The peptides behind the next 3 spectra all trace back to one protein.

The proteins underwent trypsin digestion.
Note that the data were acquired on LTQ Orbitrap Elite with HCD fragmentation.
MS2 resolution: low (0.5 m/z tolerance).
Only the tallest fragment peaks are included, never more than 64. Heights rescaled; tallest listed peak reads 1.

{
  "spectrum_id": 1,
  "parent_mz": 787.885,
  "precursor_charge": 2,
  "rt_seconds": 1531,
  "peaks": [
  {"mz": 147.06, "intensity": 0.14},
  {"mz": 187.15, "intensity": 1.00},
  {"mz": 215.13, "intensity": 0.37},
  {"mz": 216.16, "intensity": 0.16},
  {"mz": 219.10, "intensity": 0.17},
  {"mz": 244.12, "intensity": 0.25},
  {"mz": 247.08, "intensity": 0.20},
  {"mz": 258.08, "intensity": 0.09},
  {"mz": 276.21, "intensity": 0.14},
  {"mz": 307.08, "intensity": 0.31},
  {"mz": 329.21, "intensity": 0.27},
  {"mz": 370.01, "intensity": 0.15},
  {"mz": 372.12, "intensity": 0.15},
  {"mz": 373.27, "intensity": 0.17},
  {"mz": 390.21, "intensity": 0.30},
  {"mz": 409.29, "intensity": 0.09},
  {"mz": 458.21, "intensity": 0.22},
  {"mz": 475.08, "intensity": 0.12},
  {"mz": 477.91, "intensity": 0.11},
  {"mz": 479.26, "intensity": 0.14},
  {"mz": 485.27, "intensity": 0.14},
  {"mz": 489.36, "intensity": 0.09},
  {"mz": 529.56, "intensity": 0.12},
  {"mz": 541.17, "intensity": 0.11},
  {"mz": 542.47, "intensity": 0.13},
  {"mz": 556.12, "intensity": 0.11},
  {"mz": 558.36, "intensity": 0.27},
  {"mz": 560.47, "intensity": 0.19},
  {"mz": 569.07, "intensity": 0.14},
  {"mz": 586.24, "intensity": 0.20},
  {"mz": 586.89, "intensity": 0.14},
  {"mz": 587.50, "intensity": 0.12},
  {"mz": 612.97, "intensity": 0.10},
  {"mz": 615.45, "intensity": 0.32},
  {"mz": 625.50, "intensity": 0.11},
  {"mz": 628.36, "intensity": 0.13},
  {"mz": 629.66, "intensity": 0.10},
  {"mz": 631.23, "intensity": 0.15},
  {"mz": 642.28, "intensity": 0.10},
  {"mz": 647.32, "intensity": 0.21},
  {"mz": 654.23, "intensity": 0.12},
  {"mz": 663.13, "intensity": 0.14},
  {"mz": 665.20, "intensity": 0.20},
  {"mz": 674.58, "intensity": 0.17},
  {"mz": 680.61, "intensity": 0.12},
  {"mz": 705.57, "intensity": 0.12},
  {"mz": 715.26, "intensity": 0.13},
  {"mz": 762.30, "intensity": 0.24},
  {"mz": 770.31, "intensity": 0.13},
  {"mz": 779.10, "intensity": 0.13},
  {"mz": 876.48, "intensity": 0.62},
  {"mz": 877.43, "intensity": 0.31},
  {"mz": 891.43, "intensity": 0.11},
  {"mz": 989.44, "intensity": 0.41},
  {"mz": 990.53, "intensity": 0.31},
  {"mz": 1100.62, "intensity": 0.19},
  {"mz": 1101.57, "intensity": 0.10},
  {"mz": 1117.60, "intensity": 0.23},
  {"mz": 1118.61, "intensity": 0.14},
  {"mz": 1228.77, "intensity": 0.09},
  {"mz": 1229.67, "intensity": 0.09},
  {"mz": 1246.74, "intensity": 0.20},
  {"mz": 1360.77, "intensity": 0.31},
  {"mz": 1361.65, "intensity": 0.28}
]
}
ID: TINEQLNDSAVNEK [99%]
Peak labels: a2 187.15, y8 876.48, y9 989.44, b2 215.13, y8 iso1 877.43, y12 1360.77, y9 iso1 990.53, y3 390.21, y12 iso1 1361.65, b3 329.21, a5 558.36, y7 762.30, y10 1117.60, b4 458.21, y6 647.32, b5 586.24, y11 1246.74, y10-NH3 1100.62, y5 560.47, y3-H2O 372.12, y1 147.06, y2 276.21, y10 iso1 1118.61, prec-H2O++ 779.10, y10-NH3 iso1 1101.57, y2-H2O 258.08, y4 489.36

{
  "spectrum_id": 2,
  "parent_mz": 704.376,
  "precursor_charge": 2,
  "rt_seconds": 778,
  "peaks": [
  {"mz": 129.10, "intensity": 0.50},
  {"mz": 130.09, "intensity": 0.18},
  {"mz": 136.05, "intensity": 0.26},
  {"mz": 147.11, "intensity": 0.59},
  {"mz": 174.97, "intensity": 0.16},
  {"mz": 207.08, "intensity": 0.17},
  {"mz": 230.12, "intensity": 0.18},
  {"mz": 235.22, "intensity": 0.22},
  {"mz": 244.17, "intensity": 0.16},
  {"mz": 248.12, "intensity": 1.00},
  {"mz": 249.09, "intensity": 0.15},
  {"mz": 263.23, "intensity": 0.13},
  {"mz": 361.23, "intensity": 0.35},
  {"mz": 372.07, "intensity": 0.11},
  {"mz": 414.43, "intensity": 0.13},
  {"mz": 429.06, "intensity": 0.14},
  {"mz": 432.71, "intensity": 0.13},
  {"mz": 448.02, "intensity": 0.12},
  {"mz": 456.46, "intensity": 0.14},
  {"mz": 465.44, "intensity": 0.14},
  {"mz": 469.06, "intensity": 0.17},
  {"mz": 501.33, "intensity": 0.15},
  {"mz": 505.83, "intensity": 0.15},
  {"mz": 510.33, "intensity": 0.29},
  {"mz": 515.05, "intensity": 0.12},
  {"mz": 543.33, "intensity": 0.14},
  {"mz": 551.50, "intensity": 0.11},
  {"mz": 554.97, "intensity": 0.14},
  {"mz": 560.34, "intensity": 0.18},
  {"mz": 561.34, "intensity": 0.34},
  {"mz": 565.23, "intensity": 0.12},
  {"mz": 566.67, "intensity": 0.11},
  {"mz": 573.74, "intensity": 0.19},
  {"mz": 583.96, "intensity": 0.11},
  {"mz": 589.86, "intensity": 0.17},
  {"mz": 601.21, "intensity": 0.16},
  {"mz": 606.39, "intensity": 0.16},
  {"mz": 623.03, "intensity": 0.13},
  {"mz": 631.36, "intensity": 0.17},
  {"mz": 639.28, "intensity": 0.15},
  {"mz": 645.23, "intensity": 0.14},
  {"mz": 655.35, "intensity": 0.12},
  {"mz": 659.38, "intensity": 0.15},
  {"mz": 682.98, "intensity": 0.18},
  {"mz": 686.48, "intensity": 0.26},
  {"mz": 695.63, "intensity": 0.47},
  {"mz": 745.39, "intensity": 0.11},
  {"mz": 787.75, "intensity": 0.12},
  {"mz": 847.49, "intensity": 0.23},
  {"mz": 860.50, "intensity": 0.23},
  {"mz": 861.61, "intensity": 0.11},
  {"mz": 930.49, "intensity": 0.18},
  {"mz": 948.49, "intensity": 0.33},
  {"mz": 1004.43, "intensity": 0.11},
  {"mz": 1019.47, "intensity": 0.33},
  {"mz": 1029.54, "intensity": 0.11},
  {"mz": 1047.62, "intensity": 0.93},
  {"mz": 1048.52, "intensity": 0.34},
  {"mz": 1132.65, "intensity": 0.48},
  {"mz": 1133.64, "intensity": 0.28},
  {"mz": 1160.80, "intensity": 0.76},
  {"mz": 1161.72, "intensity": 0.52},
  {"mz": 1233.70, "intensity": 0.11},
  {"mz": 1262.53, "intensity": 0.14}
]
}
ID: SSSSINRDTVITK [99%]
Peak labels: y2 248.12, b10 1047.62, b11 1160.80, y1 or a2 147.11, b11 iso1 1161.72, y1-H2O 129.10, prec-H2O++ 695.63, y3 361.23, y5 561.34, b10 iso1 1048.52, b9 948.49, b8 847.49, y2-H2O 230.12, b9-H2O 930.49, b2 174.97, b3-H2O 244.17, y6-NH3 659.38, y5-H2O 543.33, y11 1233.70, b10-H2O 1029.54

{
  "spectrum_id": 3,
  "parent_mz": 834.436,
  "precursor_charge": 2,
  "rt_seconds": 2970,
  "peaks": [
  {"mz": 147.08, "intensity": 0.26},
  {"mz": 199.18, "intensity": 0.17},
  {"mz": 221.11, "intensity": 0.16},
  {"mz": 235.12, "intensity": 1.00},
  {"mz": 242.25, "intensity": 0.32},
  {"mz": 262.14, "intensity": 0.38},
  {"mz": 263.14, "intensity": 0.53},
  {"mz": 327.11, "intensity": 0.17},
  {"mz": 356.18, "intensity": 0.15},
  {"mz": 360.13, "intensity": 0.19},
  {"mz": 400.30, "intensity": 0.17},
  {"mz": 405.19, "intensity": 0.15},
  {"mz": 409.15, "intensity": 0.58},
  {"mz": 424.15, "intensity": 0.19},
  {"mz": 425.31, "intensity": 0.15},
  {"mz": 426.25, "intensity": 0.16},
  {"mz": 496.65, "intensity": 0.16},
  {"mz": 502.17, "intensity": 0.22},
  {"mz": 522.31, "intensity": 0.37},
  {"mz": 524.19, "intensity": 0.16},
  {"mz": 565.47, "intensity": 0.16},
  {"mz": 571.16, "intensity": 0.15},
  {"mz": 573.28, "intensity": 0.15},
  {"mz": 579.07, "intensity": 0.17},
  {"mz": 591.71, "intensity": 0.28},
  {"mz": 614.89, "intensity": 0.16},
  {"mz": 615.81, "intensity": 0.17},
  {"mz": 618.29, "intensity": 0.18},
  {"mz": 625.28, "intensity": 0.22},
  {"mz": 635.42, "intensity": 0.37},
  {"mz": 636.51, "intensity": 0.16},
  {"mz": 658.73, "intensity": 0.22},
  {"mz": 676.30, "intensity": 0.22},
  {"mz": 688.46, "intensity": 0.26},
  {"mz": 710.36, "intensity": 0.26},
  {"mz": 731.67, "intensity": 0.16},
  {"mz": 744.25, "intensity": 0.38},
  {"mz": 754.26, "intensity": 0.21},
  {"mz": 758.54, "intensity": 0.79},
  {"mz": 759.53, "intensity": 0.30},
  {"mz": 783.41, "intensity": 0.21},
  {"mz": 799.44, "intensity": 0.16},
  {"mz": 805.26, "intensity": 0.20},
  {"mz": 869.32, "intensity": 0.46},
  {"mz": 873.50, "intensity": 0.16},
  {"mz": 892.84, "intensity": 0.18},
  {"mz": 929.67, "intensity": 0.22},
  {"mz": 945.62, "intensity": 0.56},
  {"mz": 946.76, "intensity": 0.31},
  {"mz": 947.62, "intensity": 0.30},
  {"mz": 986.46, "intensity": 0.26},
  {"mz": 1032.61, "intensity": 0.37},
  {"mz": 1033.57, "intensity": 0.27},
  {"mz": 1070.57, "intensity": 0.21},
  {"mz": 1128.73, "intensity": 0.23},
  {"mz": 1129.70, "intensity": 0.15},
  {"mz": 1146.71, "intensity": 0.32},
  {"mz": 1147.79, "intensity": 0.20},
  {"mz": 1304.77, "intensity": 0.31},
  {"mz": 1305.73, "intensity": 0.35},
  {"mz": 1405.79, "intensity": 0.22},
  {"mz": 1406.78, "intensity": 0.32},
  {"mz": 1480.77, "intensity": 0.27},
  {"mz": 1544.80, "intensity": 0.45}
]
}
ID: VYTGTNSPNVLLFDK [99%]
Peak labels: a2 235.12, y3 409.15, y8 945.62, b2 263.14, y2 262.14, y4 or b5 522.31, y5 635.42, y9 1032.61, y10 1146.71, b13 1406.78, y8 iso1 946.76, y12 1304.77, b10 1033.57, y1 147.08, y10-H2O or b11-H2O 1128.73, y13 1405.79, y10 iso1 1147.79, b6-H2O 618.29, y5 iso1 636.51

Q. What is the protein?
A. Uncharacterized protein (Ccel_0835, B8I8H9, Ruminiclostridium cellulolyticum).

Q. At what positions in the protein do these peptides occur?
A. SSSSINRDTVITK (31-43), TINEQLNDSAVNEK (83-96), VYTGTNSPNVLLFDK (172-186).

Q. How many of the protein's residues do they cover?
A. 42 out of 257 residues (16%).